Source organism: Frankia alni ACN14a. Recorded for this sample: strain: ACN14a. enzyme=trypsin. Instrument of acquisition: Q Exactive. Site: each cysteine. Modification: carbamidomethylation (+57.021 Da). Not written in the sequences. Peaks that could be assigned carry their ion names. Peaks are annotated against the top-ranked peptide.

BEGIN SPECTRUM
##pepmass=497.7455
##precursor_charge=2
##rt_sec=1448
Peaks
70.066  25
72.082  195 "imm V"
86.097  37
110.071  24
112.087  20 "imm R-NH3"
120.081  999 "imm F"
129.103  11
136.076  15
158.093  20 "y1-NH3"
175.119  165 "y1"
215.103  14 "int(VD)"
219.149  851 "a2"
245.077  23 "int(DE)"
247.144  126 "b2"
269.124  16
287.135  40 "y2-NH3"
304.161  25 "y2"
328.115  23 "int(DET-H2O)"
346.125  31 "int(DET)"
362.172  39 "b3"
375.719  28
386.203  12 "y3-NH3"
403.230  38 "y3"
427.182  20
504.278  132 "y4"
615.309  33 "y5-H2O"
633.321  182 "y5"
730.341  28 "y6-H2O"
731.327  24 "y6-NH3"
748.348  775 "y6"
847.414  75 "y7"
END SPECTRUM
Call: FVDETVER
Probability: 0.99
PTMs: none | Share of listed intensity explained: 96% | Organism: Frankia alni | Observed mass: 993.476 Da | Order taken from the database: none